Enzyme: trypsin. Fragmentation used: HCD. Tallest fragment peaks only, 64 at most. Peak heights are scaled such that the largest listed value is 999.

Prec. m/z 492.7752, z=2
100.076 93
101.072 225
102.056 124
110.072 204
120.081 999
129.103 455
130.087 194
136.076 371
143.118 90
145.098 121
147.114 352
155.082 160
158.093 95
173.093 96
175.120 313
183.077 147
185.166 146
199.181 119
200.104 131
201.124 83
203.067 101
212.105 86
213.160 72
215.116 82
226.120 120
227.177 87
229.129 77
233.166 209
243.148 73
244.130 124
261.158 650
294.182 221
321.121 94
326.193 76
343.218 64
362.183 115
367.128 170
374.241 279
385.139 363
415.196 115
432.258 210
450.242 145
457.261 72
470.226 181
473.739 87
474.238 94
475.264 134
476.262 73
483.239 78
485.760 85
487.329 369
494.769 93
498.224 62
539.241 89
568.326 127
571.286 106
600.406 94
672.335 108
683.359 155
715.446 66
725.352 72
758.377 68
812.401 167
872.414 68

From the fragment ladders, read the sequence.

Precursor: m/z 492.7752; charge: 2+; neutral mass: 983.536 Da.

Starting from water plus a proton (19.018), the y series reads from the C-terminus:
y1 147.114: +128.096 = K
y2 261.158: +114.044 = N
y3 374.241: +113.083 = L/I
y4 487.329: +113.088 = L/I
y5 600.406: +113.077 = L/I
y6 715.446: +115.040 = D
Spacing between the final y ion and MH+: 269.10 = residues not identified by this step

b series, N-terminal residue first, counted from a proton (1.007):
b 183.077: +182.070 = residues not identified by this step
b 385.139: +202.062 = possibly A + M, or C + V, or D + S
b 498.224: +113.085 = L/I

The complement of y 715.446 lies 87.03 from b 183.077: S

Together the steps give <182.070>SDLLLNK, with each open stretch written as its mass. Read L as L or I.

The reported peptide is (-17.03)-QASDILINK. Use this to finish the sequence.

(-17.03)-QA accounts for the 182.070 gap (calc. 182.069).
Whole peptide: calculated 983.529 Da, measured 983.536.

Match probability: 99%
Fragment assignments:
- y2, 261.158
- y1-H2O, 129.103
- y4, 487.329
- b4, 385.139
- y1, 147.114
- y3, 374.241
- Imm-Q, 101.072
- y1-NH3, 130.087
- a5, 470.226
- b4-H2O, 367.128
- a2, 155.082
- b2, 183.077
- y2-NH3, 244.130
- y5, 600.406
- y2-H2O, 243.148
- y6, 715.446
- b5, 498.224